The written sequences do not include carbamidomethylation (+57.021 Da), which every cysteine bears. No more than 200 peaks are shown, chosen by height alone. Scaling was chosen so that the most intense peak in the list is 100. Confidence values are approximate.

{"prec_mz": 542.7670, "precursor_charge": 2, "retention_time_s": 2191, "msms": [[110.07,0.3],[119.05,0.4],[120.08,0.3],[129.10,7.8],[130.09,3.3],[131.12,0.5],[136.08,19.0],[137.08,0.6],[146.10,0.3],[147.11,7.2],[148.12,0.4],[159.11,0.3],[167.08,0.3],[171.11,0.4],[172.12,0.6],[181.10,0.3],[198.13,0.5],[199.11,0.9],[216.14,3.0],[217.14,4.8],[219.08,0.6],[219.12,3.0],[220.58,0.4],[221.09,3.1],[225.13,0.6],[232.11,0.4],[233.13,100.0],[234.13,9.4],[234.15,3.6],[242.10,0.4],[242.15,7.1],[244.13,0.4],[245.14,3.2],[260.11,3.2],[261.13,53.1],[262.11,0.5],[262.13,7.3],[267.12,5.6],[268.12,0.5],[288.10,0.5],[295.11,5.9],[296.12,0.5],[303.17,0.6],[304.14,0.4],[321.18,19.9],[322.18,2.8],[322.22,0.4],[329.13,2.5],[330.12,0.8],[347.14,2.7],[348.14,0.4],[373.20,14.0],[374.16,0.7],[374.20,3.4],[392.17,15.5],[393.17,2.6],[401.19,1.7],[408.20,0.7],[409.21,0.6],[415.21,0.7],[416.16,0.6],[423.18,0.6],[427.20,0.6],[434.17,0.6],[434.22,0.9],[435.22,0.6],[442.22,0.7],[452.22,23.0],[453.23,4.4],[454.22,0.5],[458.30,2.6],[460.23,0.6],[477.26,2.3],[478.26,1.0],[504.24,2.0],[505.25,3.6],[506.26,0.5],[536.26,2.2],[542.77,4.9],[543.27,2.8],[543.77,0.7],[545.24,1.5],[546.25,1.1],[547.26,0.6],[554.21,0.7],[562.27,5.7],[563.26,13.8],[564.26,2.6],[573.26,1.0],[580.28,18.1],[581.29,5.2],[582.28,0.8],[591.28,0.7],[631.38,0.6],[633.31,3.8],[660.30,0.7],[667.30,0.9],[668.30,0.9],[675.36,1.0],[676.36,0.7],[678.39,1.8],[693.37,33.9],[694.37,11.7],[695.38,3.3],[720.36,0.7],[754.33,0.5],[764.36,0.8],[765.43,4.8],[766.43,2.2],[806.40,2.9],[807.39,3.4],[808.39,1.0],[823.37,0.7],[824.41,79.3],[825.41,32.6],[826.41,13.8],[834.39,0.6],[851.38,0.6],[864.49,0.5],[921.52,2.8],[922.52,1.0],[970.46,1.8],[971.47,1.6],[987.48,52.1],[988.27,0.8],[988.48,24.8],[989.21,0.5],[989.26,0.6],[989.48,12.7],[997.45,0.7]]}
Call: PYMIQMSSK, probability 99%
Modified residues: none; Error: +9.4 ppm; Matched intensity: 93%; Backbone bonds with an ion: 8 of 8; Species: Homo sapiens
Assigned peaks: 147.11 = y1 +K; 234.15 = y2 +S; 321.18 = y3 +S; 452.22 = y4 +M; 580.28 = y5 +Q; 693.37 = y6 +I; 824.41 = y7 +M; 987.48 = y8 +Y; 261.13 = b2 +PY; 392.17 = b3 +M; 505.25 = b4 +I; 633.31 = b5 +Q; 764.36 = b6 +M; 851.38 = b7 +S; 129.10 = y1-H2O; 130.09 = y1-NH3; 216.14 = y2-H2O; 303.17 = y3-H2O; 562.27 = y5-H2O; 563.26 = y5-NH3; 675.36 = y6-H2O; 806.40 = y7-H2O; 807.39 = y7-NH3; 970.46 = y8-NH3; 374.16 = b3-H2O; 233.13 = a2; 477.26 = a4; 542.77 = precursor²⁺; 217.14 = int. MI-CO; 219.08 = int. MS; 232.11 = int. QM-CO; 242.15 = int. IQ; 245.14 = int. MI; 260.11 = int. QM; 267.12 = int. YM-CO; 295.11 = int. YM; 329.13 = int. QMS-H2O; 347.14 = int. QMS; 373.20 = int. MIQ; 408.20 = int. YMI; 460.23 = int. IQMS; 504.24 = int. MIQM; 536.26 = int. YMIQ; 136.08 = imm Y; 137.08 = imm Y M+1; 148.12 = y1 M+1; 234.13 = a2 M+1; 262.13 = b2 M+1; 268.12 = int. YM-CO M+1; 296.12 = int. YM M+1; 322.18 = y3 M+1; 348.14 = int. QMS M+1; 374.20 = int. MIQ M+1; 393.17 = b3 M+1; 453.23 = y4 M+1; 478.26 = a4 M+1; 506.26 = b4 M+1; 543.27 = precursor²⁺ M+1; 543.77 = precursor²⁺ M+2; 564.26 = y5-NH3 M+1; 581.29 = y5 M+1; 676.36 = y6-H2O M+1; 694.37 = y6 M+1; 695.38 = y6 M+2; 808.39 = y7-NH3 M+1; 825.41 = y7 M+1; 826.41 = y7 M+2; 971.47 = y8-NH3 M+1; 988.48 = y8 M+1; 989.48 = y8 M+2

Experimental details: The sample was sourced from Homo sapiens. Ions fragmented via HCD.